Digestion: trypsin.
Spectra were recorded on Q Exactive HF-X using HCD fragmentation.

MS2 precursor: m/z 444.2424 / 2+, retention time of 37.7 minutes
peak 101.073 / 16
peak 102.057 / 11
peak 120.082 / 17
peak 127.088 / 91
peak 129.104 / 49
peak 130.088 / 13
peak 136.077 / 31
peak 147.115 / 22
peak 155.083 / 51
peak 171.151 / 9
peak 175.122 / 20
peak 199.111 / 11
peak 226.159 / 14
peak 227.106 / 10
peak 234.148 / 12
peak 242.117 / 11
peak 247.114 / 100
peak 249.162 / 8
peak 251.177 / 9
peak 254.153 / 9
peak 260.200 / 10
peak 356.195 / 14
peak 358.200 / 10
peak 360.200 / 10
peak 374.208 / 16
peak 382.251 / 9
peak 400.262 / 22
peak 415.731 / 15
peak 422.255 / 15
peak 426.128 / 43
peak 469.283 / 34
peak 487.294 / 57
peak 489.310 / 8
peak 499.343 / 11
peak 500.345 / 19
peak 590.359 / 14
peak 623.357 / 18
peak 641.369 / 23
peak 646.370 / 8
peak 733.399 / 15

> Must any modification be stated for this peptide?
Nope.

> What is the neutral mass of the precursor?
By the relation M = (m/z − 1.00728) × 2, M is 886.470 Da.

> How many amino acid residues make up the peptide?
It contains 9 residues.

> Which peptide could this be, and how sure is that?
GPSGTKLPM (very strong)

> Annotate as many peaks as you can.
127.088 [a2]; 155.083 [b2]; 242.117 [b3]; 247.114 [y2]; 358.200 [y7-H2O²⁺]; 360.200 [y3]; 374.208 [int. SGTK]; 400.262 [int. GTKL]; 415.731 [y8²⁺]; 623.357 [b7-H2O]; 641.369 [b7]; 646.370 [y6]; 733.399 [y7]

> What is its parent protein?
Class I SAM-dependent methyltransferase (KII88_06175, A0AB35G0I6, Leuconostoc gelidum), residues 375 to 383; the same sequence is also encoded elsewhere (other genes: 1).

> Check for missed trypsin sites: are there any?
Number missed: 1, directly after K6.

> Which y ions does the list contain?
y2, y3, y6, y7 and y8.

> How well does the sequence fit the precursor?
Compared with the calculated m/z (444.2364), the error amounts to +13.5 ppm.